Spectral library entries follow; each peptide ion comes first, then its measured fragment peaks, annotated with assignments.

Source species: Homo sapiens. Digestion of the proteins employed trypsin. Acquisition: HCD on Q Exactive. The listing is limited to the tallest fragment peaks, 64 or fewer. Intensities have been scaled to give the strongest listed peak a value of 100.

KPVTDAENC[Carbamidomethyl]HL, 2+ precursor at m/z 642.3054
127.09 | 5
129.10 | 49
165.14 | 5
169.13 | 50 int PV-28
175.12 | 4
197.13 | 28 int PV
208.14 | 4 b(2)-18
209.13 | 14 b(2)-17
226.15 | 34 b(2)
251.15 | 5 y(2)-18
269.16 | 69 y(2)
273.98 | 5
288.12 | 3 int TDA
290.19 | 14
291.99 | 11
298.18 | 9 int PVT
307.21 | 40 b(3)-18
308.20 | 6 b(3)-17
319.98 | 4
325.22 | 34 b(3)
408.26 | 4 b(4)-18
413.20 | 12 int PVTD
419.70 | 5 b(8)-17^2
420.21 | 4
426.27 | 5 b(4)
428.21 | 5 b(8)^2
429.19 | 19 y(3)
521.72 | 4
540.25 | 4
541.30 | 13 b(5)
543.23 | 22 y(4)
554.25 | 22
562.76 | 32
567.75 | 9 b(10)-18^2
568.25 | 5 b(10)-17^2
569.25 | 14 y(10)-18^2
576.76 | 32 b(10)^2
578.26 | 50 y(10)^2
585.76 | 26
587.80 | 4
613.28 | 5 int PVTDAE
624.30 | 5
624.79 | 5
633.30 | 65 precursor-18^2
672.27 | 12 y(5)
723.37 | 4 b(7)-18
741.38 | 10 b(7)
743.31 | 42 y(6)
828.29 | 9
839.41 | 4
855.42 | 5 b(8)
858.34 | 29 y(7)
887.36 | 4
924.44 | 4
941.38 | 11 y(8)-18
959.39 | 100 y(8)
997.44 | 11 b(9)-18
998.42 | 5 b(9)-17
1015.45 | 51 b(9)
1042.42 | 4
1058.45 | 39 y(9)
1137.50 | 9 y(10)-18
1138.48 | 13 y(10)-17
1155.51 | 89 y(10)
Match confidence: confident

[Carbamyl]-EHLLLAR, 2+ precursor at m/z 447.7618
120.08 | 14
129.10 | 10
130.09 | 5
136.08 | 5
147.11 | 11
149.02 | 26
149.04 | 4
157.13 | 4
158.09 | 6 y(1)-17
167.03 | 4
167.06 | 18
169.05 | 6
175.12 | 23 y(1)
199.18 | 30
201.12 | 4
221.10 | 12
223.06 | 4
223.16 | 8
225.04 | 5
227.04 | 2
227.18 | 7
229.13 | 5 y(2)-17
239.11 | 5
246.16 | 9 y(2)
246.18 | 7
249.10 | 21
251.15 | 11
256.09 | 2
265.09 | 4
267.11 | 24
272.17 | 4
293.09 | 15
310.11 | 35 b(2)
342.21 | 2 y(3)-17
344.99 | 3
359.03 | 20
359.24 | 23 y(3)
360.03 | 24
361.03 | 100
361.74 | 42 y(6)^2
362.18 | 10
380.19 | 2
403.16 | 4
406.17 | 4
408.74 | 4
417.25 | 8
421.17 | 4
422.17 | 4
423.20 | 11 b(3)
426.26 | 5
431.09 | 4
439.25 | 8 precursor-17^2
472.32 | 74 y(4)
495.30 | 3
520.24 | 3
536.28 | 4 b(4)
582.34 | 3
585.41 | 86 y(5)
666.35 | 14
667.35 | 30
712.35 | 2
722.46 | 7 y(6)
779.43 | 7
780.43 | 17
Match confidence: probable

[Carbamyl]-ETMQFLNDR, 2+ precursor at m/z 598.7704
120.08 | 13 imm(F)
129.10 | 15
130.09 | 4
133.06 | 12
136.08 | 6
141.07 | 4
145.06 | 23 a(1)
147.11 | 4
157.10 | 15
157.13 | 5
167.08 | 4
173.06 | 65 b(1)
175.12 | 47 y(1)
185.09 | 5
201.12 | 4
205.10 | 16 int TM-28
213.09 | 11
215.08 | 6 int TM-18
228.10 | 4
228.13 | 5 int LN
230.08 | 3 int ND
231.10 | 4
233.10 | 6 int TM
249.12 | 5
250.12 | 10
256.09 | 34 b(2)-18
260.11 | 13 int MQ
272.17 | 5
274.10 | 51 b(2)
276.13 | 4 int QF
277.12 | 4
290.15 | 11 y(2)
311.13 | 9
326.12 | 5
343.14 | 5 int TMQ-18
359.14 | 6
361.15 | 10 int TMQ
387.13 | 9 b(3)-18
387.16 | 8 y(3)-17
387.70 | 16 y(6)-18^2
404.16 | 2
404.19 | 34 y(3)
405.14 | 7 b(3)
441.69 | 5
454.18 | 7
472.19 | 5
473.21 | 5
485.91 | 6
517.27 | 52 y(4)
537.31 | 7
551.33 | 7
578.33 | 4
589.31 | 4
591.33 | 5
647.31 | 5 y(5)-17
664.34 | 100 y(5)
745.40 | 8
774.39 | 14 y(6)-18
775.37 | 33 y(6)-17
792.40 | 77 y(6)
808.47 | 5
923.44 | 28 y(7)
1024.49 | 32 y(8)
1046.52 | 5
Match confidence: probable

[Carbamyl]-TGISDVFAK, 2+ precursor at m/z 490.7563
120.08 | 49 imm(F)
127.05 | 9
129.05 | 3
129.10 | 45 y(1)-18
130.09 | 17 y(1)-17
135.08 | 12
136.08 | 25
140.14 | 18
141.07 | 8
143.08 | 6
143.12 | 20 int GI-28
145.06 | 24 b(1)
147.11 | 28 y(1)
155.08 | 11
157.10 | 10
159.08 | 17
165.08 | 7
171.11 | 8 int GI
175.12 | 11
184.07 | 26 b(2)-18
187.11 | 22 int DV-28
200.14 | 7 y(2)-18
201.12 | 9 y(2)-17
204.13 | 6
215.10 | 11 int DV
215.14 | 6
218.15 | 32 y(2)
219.15 | 7 int VF-28
229.12 | 7
244.17 | 11
247.14 | 13 int VF
248.16 | 20
249.16 | 6
258.11 | 17
258.17 | 7
259.17 | 8
270.14 | 8
272.16 | 8
277.12 | 9
287.17 | 16 a(3)
291.17 | 7
302.13 | 22 int SDV
321.13 | 3
347.23 | 14
365.22 | 33 y(3)
376.19 | 12
383.67 | 5
421.17 | 5
421.21 | 5
424.23 | 7
443.28 | 8
449.20 | 9 int SDVF
464.29 | 22 y(4)
472.29 | 18
476.27 | 17
520.24 | 7
575.34 | 20
579.31 | 17 y(5)
661.35 | 12
666.34 | 100 y(6)
722.41 | 30
779.43 | 16 y(7)
824.41 | 11
836.45 | 41 y(8)
Match confidence: probable

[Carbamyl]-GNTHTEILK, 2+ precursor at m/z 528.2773
120.08 | 22
129.10 | 72 y(1)-18
130.09 | 69 y(1)-17
136.08 | 19
147.11 | 100 y(1)
169.10 | 17
172.07 | 18
175.12 | 6
215.08 | 14 b(2)
228.10 | 5
231.10 | 5 int TE
234.14 | 6
239.11 | 9 int TH
240.13 | 8
242.19 | 5 y(2)-18
246.18 | 12
260.20 | 39 y(2)
270.12 | 6
283.14 | 10
301.13 | 6
316.12 | 6 b(3)
344.18 | 7 int TEI
370.72 | 15 y(6)^2
373.28 | 11 y(3)
400.22 | 20
412.24 | 8 y(7)-18^2
421.24 | 13 y(7)^2
425.19 | 6 a(4)
448.20 | 9
453.18 | 14 b(4)
478.26 | 5 y(8)^2
481.24 | 9 int HTEI
489.26 | 5
497.77 | 11
498.27 | 15
502.32 | 7 y(4)
506.77 | 28
510.76 | 6
519.27 | 6 precursor-18^2
519.77 | 14 precursor-17^2
554.23 | 8 b(5)
554.26 | 5
568.27 | 5
594.32 | 6
603.37 | 30 y(5)
622.26 | 5
640.27 | 8
648.24 | 6
665.26 | 18 b(6)-18
666.25 | 12 b(6)-17
683.27 | 49 b(6)
702.38 | 8
722.42 | 5 y(6)-18
735.34 | 5
740.43 | 25 y(6)
753.35 | 13
768.36 | 7 a(7)
778.35 | 8 b(7)-18
779.33 | 9 b(7)-17
796.36 | 34 b(7)
799.43 | 22
841.48 | 7 y(7)
866.44 | 5
909.44 | 6 b(8)
Match confidence: probable